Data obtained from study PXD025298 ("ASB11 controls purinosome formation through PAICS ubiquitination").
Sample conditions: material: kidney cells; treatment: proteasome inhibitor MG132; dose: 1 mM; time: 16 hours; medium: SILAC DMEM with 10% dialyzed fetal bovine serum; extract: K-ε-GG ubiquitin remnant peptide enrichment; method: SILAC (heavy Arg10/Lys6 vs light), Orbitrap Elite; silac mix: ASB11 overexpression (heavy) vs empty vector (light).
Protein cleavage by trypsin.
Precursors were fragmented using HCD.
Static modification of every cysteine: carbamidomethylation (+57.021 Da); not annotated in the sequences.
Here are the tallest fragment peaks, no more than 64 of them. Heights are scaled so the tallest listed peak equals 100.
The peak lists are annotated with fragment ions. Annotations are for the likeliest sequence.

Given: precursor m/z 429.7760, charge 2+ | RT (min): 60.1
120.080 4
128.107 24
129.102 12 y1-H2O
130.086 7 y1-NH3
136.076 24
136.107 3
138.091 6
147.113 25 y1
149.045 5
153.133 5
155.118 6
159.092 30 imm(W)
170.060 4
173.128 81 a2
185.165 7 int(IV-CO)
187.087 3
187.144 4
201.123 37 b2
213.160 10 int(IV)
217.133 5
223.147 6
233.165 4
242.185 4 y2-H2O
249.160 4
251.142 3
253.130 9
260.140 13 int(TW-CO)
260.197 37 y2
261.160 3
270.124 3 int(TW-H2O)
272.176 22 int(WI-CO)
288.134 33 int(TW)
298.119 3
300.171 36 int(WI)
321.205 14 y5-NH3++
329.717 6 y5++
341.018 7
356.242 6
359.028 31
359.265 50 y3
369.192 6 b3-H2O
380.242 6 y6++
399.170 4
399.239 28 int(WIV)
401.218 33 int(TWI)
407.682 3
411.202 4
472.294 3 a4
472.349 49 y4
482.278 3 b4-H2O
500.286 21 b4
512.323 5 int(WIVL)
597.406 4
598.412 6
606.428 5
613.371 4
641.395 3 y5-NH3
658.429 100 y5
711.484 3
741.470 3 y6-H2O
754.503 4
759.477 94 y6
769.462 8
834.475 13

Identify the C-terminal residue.
Lysine (K)

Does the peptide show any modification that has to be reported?
No, there is none to report.

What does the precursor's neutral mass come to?
In daltons, 857.537, from (m/z − 1.00728) × 2.

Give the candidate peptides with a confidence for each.
VTWIVLK [firm]

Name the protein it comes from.
Carbonic anhydrase 13 (CA13, Q8N1Q1), residues 208 to 214; number of other genes with the same peptide: 2.

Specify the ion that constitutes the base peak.
You are looking at y5 at m/z 658.429, which corresponds to the last 5 residues (WIVLK), charge 1+.

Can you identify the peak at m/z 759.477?
The peak at m/z 759.477 is y6: the last 6 residues (TWIVLK), charge 1+.

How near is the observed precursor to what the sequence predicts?
Calculation gives m/z 429.7760, hence an error of 0.0 ppm.